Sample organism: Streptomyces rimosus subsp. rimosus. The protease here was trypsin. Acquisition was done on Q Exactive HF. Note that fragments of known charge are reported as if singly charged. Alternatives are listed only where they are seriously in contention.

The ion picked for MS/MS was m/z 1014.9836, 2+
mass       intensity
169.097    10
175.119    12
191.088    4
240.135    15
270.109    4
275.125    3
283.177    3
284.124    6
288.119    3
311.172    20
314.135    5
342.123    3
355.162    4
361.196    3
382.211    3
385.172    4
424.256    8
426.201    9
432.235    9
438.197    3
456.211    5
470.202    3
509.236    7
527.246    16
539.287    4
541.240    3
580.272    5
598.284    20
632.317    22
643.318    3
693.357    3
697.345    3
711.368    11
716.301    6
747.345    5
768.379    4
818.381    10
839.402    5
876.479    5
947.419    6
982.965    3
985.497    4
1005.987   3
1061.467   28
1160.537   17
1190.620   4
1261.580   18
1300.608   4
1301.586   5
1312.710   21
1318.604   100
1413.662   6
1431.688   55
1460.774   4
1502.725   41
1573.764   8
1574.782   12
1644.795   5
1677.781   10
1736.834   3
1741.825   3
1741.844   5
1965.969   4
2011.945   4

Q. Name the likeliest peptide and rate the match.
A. ATDPAAALGTVNEADAEAWR, probability 0.99

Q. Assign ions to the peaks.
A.
y12+	1318.604
y13+	1431.688
y14+	1502.725
y9+	1061.467
y5+	632.317
b7+	598.284
internal PAAA	311.172
y11+	1261.580
y10+	1160.537
b6+	527.246
internal PAA	240.135
y1+	175.119
b8+	711.368
y7+	818.381
internal PA	169.097
y3+	432.235
y15+	1573.764
internal PAAAL	424.256
b6-H2O+	509.236
internal DPA	284.124
y8+	947.419
y6+	747.345
b5+	456.211
y12-NH3+	1301.586
y17+	1741.844
y16+	1644.795
b7-H2O+	580.272
internal TDP	314.135
internal DPAA	355.162
b4+	385.172
b3-H2O+	270.109
b3+	288.119
b8-H2O+	693.357
b5-H2O+	438.197
y2+	361.196
precursor-H2O++	1005.987

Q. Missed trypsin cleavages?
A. None.

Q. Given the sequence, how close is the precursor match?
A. The mass error is -1.1 ppm, as the calculated m/z is 1014.9847.

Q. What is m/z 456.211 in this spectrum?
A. At m/z 456.211 the ion is b5+, which denotes the first 5 residues (ATDPA), charge 1+.

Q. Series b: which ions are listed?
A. b3, b4, b5, b6, b7 and b8.